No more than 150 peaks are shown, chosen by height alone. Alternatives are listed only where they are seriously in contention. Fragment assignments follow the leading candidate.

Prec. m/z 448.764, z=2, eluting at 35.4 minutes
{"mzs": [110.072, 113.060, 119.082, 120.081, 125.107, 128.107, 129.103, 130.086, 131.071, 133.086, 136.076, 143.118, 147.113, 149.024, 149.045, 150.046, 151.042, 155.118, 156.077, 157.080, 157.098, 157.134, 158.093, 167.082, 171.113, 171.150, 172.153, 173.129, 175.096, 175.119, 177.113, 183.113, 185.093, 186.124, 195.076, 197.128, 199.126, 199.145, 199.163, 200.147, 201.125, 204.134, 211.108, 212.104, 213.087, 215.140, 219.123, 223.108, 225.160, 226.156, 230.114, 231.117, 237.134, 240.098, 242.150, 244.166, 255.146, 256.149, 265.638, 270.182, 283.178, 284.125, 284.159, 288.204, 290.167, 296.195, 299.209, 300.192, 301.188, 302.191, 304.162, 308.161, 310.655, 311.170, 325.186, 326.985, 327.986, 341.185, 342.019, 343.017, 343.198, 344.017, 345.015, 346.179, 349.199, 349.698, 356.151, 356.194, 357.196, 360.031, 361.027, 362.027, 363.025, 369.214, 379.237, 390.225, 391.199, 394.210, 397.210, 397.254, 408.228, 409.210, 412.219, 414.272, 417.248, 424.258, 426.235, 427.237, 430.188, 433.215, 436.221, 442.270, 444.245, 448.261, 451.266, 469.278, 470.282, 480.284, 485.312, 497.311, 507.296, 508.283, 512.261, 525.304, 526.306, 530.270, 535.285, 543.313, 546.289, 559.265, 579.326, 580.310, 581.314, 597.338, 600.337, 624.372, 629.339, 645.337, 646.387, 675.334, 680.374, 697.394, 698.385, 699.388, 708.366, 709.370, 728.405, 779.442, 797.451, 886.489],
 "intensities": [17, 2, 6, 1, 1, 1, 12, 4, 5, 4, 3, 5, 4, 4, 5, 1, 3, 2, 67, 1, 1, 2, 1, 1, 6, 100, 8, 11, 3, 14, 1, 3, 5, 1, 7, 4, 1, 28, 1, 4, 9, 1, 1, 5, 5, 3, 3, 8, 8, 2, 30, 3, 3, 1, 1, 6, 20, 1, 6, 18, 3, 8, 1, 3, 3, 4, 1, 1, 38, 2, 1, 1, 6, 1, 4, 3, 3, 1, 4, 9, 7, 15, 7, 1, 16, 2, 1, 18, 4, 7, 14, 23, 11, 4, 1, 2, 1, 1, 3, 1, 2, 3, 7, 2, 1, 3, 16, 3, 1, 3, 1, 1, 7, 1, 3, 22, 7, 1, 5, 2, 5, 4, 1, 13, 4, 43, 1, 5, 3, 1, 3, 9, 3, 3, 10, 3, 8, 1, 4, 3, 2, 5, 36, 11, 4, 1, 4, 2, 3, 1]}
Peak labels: 156.08 (y1 +H) | 255.15 (y2 +V) | 356.19 (y3 +T) | 469.28 (y4 +I) | 597.34 (y5 +Q) | 698.39 (y6 +T) | 797.45 (y7 +V) | 199.15 (b2 +VV) | 300.19 (b3 +T) | 237.13 (y2-H2O) | 451.27 (y4-H2O) | 579.33 (y5-H2O) | 580.31 (y5-NH3) | 290.17 (y5-H2O++) | 680.37 (y6-H2O) | 341.19 (y6-NH3++) | 779.44 (y7-H2O) | 390.23 (y7-H2O++) | 624.37 (b6-H2O) | 171.15 (a2) | 325.19 (int TQI-H2O) | 343.20 (int TQI) | 442.27 (int VTQI) | 444.25 (int TQIT) | 110.07 (immonium H) | 157.08 (y1 13C) | 172.15 (a2 13C) | 200.15 (b2 13C) | 256.15 (y2 13C) | 357.20 (y3 13C) | 470.28 (y4 13C) | 581.31 (y5-NH3 13C) | 699.39 (y6 13C)
Candidate sequences: {"VVTQITVH": "99%"}
Modified residues: none | Chemical formula: C40H69N11O12 | Calculated monoisotopic mass: 895.5127 Da | Observed mass: 895.513 Da

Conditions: Species sampled: Homo sapiens. The peptide ions were fragmented by HCD.